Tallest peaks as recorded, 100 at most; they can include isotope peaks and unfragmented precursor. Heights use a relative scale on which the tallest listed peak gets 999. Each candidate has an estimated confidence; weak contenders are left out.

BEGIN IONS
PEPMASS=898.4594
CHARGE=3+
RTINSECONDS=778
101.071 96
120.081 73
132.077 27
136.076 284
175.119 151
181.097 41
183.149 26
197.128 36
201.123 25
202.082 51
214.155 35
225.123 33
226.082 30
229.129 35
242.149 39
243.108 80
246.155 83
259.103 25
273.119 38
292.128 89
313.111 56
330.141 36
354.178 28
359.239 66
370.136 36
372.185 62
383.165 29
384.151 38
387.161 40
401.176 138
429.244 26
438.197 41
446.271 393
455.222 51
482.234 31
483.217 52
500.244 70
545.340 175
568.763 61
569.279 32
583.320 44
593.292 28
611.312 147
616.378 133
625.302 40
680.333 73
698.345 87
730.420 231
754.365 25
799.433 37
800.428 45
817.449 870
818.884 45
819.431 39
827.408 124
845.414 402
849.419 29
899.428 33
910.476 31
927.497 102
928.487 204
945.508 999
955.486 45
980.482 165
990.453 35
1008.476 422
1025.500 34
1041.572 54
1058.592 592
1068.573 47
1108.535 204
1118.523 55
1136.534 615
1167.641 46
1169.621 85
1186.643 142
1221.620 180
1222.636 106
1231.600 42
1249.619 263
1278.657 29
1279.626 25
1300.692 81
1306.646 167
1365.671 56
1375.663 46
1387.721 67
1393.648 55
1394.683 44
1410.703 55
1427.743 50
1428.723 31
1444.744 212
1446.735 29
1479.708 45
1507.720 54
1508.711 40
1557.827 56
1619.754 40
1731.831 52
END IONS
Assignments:
- 945.508: y9
- 817.449: y8
- 1136.534: b9
- 1058.592: y10
- 1008.476: b8
- 845.414: b7
- 446.271: y4
- 136.076: imm. Y
- 1249.619: b10
- 730.420: y7
- 1444.744: y14
- 928.487: y9-NH3
- 1108.535: a9
- 1221.620: a10
- 545.340: y5
- 1306.646: b11
- 980.482: a8
- 175.119: y1
- 611.312: b5
- 1186.643: y11
- 401.176: b3
- 616.378: y6
- 827.408: b7-H2O
- 927.497: y9-H2O
- 101.071: imm. Q
- 292.128: int YQ
- 698.345: b6
- 1169.621: y11-NH3
- 246.155: y2
- 1300.692: y12
- 243.108: int NQ
- 680.333: b6-H2O
- 120.081: imm. F
- 1387.721: y13
- 359.239: y3
- 372.185: int LGSN
- 568.763: b9^2+
- 1557.827: y15
- 1118.523: b9-H2O
- 1507.720: b13
- 1041.572: y10-NH3
- 1731.831: b15-NH3
- 202.082: int SN
- 1375.663: b12-H2O
- 800.428: y8-NH3
- 583.320: a5
- 1231.600: b10-H2O
- 1508.711: b13 isotope
- 387.161: int GSNQ
- 242.149: int QL
- 384.151: b3-NH3
- 273.119: int SNA
- 799.433: y8-H2O
- 330.141: int SNQ
- 214.155: int QL-CO
- 229.129: y2-NH3
- 383.165: b3-H2O
- 429.244: y4-NH3
- 754.365: b13^2+
- 201.123: int IS
- 259.103: int GSN
Putative peptide: EDRPISFYQLGSNQLQSNAVSLAR
Confidence: 99%
Modifications: none
Formula: C116H185N35O39
Explained intensity: 85%
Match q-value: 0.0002
Precursor neutral mass: 2692.356 Da

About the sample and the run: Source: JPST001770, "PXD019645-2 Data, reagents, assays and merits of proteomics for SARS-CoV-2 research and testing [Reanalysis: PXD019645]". The digesting enzyme was trypsin. MS/MS acquired on Orbitrap Fusion Lumos.